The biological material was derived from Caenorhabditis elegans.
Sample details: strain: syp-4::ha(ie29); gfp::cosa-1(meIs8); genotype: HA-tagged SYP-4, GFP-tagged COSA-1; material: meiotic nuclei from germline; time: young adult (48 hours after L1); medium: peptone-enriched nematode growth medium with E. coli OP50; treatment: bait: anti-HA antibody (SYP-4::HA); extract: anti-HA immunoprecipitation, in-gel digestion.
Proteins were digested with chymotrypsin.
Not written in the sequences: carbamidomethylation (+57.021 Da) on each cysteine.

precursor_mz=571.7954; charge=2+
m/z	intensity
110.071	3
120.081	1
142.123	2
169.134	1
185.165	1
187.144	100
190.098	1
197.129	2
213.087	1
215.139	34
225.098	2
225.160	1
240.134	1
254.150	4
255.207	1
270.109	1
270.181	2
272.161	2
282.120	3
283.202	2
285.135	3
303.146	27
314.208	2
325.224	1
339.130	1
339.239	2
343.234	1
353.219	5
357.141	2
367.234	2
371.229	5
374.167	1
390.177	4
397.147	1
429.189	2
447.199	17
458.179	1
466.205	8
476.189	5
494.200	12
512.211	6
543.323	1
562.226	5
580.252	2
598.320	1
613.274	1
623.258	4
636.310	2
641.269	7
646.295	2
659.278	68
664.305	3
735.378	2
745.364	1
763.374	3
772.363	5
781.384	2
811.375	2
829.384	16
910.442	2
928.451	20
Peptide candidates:
* TIVGLPDGSHF [99%]
Monoisotopic mass: 1141.5768 Da
Intensity explained: 84%
Order not shown by the fragments: T1-I2, H10-F11
What each peak is:
ion	m/z
y2	303.146
y3	390.177
y4	447.199
y5	562.226
y6	659.278
y7	772.363
y8	829.384
y9	928.451
b2	215.139
b3	314.208
b4	371.229
y2-H2O	285.135
y4-H2O	429.189
y6-H2O	641.269
y8-H2O	811.375
y9-H2O	910.442
b2-H2O	197.129
b4-H2O	353.219
a2	187.144
a4	343.234
PD internal	213.087
SH internal	225.098
PDG internal	270.109
IVG internal	270.181
GSH internal	282.120
PDGS internal	357.141
VGLP internal	367.234
DGSH internal	397.147
PDGSH internal	494.200
imm(H)	110.071
imm(F)	120.081